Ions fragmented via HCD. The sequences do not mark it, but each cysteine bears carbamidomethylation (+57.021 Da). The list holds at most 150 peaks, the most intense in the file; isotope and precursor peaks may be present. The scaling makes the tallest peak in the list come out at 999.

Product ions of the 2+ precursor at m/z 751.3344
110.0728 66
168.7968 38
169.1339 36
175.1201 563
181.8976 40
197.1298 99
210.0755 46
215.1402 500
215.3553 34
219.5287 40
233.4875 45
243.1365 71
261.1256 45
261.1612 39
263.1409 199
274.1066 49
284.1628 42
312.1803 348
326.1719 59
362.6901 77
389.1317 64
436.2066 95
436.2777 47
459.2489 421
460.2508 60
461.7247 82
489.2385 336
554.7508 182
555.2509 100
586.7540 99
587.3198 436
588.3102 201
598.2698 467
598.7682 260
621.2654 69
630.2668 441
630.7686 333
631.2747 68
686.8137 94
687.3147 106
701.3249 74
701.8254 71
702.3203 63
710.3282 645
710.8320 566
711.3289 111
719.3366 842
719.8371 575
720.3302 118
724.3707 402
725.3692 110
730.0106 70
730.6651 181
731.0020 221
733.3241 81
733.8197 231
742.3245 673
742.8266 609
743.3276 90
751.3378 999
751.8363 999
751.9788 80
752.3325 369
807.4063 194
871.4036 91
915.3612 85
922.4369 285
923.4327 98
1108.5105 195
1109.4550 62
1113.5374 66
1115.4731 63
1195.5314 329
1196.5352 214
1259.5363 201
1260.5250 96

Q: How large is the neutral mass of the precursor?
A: Neutral mass: 1500.654 Da; formula: (m/z − 1.00728) × 2.

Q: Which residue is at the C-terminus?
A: Arginine [R].

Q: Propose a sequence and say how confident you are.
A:
- ELSGEDM[Oxidation]HQFHR, 0.99

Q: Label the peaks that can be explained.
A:
- Imm-H, 110.07
- y1, 175.12
- a2, 215.14
- b2, 243.14
- SGE internal, 274.11
- y2, 312.18
- SGED internal, 389.13
- y6^2, 436.21
- y3, 459.25
- y3 iso1, 460.25
- y9-CH4SO^2, 554.75
- y9-CH4SO^2 iso1, 555.25
- y9^2, 586.75
- y10-CH4SO^2, 598.27
- y10-CH4SO^2 iso1, 598.77
- y10-H2O^2, 621.27
- y10^2, 630.27
- y10^2 iso1, 630.77
- y10^2 iso2, 631.27
- y11^2, 686.81
- y11^2 iso1, 687.31
- precursor-CH4SO^2, 719.34
- precursor-CH4SO^2 iso1, 719.84
- y5, 724.37
- y5 iso1, 725.37
- precursor-H2O^2, 742.32
- precursor-H2O^2 iso1, 742.83
- precursor-H2O^2 iso2, 743.33
- precursor^2, 751.34
- precursor^2 iso1, 751.84
- precursor^2 iso2, 752.33
- y6-CH4SO, 807.41
- y6, 871.40
- b8, 915.36
- y7-CH4SO, 922.44
- y7-CH4SO iso1, 923.43
- y8, 1115.47
- y10-CH4SO, 1195.53
- y10-CH4SO iso1, 1196.54
- y10, 1259.54

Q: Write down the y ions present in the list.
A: y1, y2, y3, y5, y6, y8, y9, y10 and y11.

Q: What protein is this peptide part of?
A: Translin-associated protein X (TSNAX, Q99598), residues 107 to 118.